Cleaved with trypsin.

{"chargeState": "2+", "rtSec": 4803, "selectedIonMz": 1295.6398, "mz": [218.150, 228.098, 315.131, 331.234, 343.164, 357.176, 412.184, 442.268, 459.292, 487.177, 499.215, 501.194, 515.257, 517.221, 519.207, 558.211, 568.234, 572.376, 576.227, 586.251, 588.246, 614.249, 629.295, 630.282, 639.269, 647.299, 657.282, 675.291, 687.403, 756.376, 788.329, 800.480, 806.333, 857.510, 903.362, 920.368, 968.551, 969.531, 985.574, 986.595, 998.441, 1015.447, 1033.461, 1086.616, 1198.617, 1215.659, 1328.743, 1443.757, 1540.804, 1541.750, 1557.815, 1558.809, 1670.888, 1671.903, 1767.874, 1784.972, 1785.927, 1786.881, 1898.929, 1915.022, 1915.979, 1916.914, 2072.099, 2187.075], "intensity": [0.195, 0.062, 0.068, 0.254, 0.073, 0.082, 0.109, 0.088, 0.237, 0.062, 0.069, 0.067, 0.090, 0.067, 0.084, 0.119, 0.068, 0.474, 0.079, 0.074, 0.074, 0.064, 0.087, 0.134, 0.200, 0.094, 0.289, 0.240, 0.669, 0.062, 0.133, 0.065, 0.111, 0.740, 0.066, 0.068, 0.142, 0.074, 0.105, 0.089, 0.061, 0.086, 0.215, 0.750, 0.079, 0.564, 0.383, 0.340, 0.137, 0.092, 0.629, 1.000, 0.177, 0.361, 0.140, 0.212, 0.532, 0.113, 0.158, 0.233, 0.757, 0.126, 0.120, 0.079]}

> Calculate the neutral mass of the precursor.
Computed: 2589.265 Da. Method: (m/z − 1.00728) × 2.

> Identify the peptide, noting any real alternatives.
ASSSAN[+0.9840]GVMNINDLETQGIDLQIAK
How sure: confident, 98%
Lower-ranked matches: none close

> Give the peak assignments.
y2 = 218.150; y3 = 331.234; y4 = 459.292; y5 = 572.376; y6 = 687.403; y7 = 800.480; y8 = 857.510; y9 = 985.574; y10 = 1086.616; y11 = 1215.659; y12 = 1328.743; y13 = 1443.757; y14 = 1557.815; y15 = 1670.888; y17 = 1915.979; y19 = 2072.099; y20 = 2187.075; b6 = 519.207; b7 = 576.227; b8 = 675.291; b9 = 806.333; b10 = 920.368; b11 = 1033.461; y4-NH3 = 442.268; y9-NH3 = 968.551; y11-NH3 = 1198.617; y14-NH3 = 1540.804; y17-NH3 = 1898.929; b3-H2O = 228.098; b4-H2O = 315.131; b6-H2O = 501.194; b7-H2O = 558.211; b8-H2O = 657.282; b9-H2O = 788.329; b10-NH3 = 903.362; b11-H2O = 1015.447; a8 = 647.299; internal IND = 343.164; internal DLQ = 357.176; y14 isotope = 1558.809